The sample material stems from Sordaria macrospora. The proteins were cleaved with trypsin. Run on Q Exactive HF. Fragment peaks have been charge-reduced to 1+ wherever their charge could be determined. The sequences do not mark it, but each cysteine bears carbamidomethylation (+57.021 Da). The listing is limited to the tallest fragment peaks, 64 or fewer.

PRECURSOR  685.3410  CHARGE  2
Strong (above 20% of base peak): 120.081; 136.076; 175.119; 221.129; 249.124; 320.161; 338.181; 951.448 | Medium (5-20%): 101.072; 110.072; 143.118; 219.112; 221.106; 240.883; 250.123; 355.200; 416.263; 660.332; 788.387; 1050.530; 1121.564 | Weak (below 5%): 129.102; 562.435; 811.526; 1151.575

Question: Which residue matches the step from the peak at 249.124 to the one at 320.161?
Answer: For a gap of 71.037, the match is alanine (A), with residue mass 71.037.

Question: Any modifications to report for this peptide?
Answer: No, there is none to report.

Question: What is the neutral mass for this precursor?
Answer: It comes to 1368.667 Da, via (m/z − 1.00728) × 2.

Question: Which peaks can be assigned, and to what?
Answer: y1 +R at 175.119 | y3 +LQ at 416.263 | y5 +ED at 660.332 | y6 +Q at 788.387 | y7 +Y at 951.448 | y8 +V at 1050.530 | y9 +A at 1121.564 | b2 +TF at 249.124 | b3 +A at 320.161 | a2 at 221.129 | int FA at 219.112 | imm Q at 101.072 | imm F at 120.081 | imm Y at 136.076

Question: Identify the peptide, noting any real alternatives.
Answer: TFAVYQEDLQR (prob. 99%)

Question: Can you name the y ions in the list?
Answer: y1, y3, y5, y6, y7, y8 and y9.

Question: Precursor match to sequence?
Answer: 0.0 ppm, based on a calculated m/z of 685.3410.

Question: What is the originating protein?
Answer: Methyltransferase (SMACR_03857, A0A8S9A429), residues 266 to 276.